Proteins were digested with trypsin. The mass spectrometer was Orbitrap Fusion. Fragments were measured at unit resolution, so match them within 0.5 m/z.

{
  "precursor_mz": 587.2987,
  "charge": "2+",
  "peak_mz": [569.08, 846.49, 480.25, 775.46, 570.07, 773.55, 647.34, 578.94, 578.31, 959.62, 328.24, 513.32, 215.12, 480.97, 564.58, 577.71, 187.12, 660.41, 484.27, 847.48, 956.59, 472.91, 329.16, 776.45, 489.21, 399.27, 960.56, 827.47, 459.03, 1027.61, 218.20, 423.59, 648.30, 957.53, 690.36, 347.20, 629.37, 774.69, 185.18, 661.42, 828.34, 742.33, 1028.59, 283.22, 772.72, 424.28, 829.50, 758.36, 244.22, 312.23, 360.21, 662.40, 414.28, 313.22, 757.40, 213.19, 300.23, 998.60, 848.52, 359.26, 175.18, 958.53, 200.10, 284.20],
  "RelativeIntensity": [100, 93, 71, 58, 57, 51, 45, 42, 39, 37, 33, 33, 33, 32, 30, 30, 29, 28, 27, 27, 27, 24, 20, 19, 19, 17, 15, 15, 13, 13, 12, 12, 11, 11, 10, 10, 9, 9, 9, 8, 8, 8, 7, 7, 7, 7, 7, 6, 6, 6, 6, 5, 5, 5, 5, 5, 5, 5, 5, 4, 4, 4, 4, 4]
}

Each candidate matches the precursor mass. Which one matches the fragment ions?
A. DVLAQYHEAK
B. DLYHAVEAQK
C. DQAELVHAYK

Final answer: A, DVLAQYHEAK. Count the b and y ions that match: 17 for A, 5 for B and 2 for C.

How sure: 99%
Fragment ions: 218.20 is y2, 347.20 is y3, 484.27 is y4, 647.34 is y5, 775.46 is y6, 846.49 is y7, 959.62 is y8, 480.25 is y8^2, 215.12 is b2, 328.24 is b3, 399.27 is b4, 690.36 is b6, 827.47 is b7, 956.59 is b8, 1027.61 is b9, 629.37 is y5-H2O, 757.40 is y6-H2O, 758.36 is y6-NH3, 187.12 is a2, 300.23 is a3, 578.31 is p-H2O^2, 648.30 is y5 isotope, 776.45 is y6 isotope, 828.34 is b7 isotope, 847.48 is y7 isotope, 957.53 is b8 isotope, 960.56 is y8 isotope, 1028.59 is b9 isotope